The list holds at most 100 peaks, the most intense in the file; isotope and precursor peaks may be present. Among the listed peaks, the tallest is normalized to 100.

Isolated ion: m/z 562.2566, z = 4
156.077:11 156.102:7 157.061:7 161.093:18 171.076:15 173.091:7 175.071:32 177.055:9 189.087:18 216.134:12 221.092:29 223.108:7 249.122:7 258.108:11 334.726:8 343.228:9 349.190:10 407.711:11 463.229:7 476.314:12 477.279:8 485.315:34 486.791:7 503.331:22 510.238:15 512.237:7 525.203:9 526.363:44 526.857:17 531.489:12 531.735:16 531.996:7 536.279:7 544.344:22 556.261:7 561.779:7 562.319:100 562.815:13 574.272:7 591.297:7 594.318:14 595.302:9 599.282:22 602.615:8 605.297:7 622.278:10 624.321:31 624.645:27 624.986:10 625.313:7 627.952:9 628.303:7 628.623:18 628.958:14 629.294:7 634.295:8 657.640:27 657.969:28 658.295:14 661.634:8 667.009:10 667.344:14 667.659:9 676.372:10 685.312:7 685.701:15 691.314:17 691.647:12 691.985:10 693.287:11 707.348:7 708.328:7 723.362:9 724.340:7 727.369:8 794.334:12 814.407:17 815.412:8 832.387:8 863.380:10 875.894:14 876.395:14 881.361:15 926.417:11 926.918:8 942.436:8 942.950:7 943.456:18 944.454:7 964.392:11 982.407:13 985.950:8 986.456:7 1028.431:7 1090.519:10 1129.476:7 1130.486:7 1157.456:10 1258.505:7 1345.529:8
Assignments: [(221.092, "y2 +MA"), (349.190, "y3 +K"), (599.282, "y5 +SY"), (727.369, "y6 +K"), (814.407, "y7 +S"), (407.711, "y7^2"), (943.456, "y8 +E"), (1090.519, "y9 +F"), (574.272, "y15^3"), (942.436, "y16^2 +Y"), (628.623, "y16^3"), (985.950, "y17^2 +S"), (657.640, "y17^3"), (691.314, "y18^3 +T"), (175.071, "b2 +SS"), (926.417, "y8-17"), (463.229, "y8-18^2"), (157.061, "b2-18"), (258.108, "b3-18"), (510.238, "SYKM internal"), (628.958, "y16^3 isotope"), (629.294, "y16^3 2nd isotope"), (657.969, "y17^3 isotope"), (691.647, "y18^3 isotope"), (691.985, "y18^3 2nd isotope"), (815.412, "y7 isotope"), (944.454, "y8 isotope"), (986.456, "y17^2 isotope")]
Interpretation: SSTSYNRGDSTFESKSYKMA
Posterior probability: 99%
Other possibilities: n/a
Precursor error: +0.7 ppm; Share of listed intensity explained: 29%; Cleavages seen: 11 of 19; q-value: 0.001; Protein: Fibrinogen alpha chain (FGA, P02671); Species: Homo sapiens; Observed mass: 2244.997 Da; Residues whose order the peaks leave open: N6-T11, S16-Y17, M19-A20

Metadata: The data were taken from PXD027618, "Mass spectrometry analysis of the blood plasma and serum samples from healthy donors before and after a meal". The sample was prepared from Homo sapiens. Digestion protocol: none (no protease). Note that the instrument was Q Exactive HF.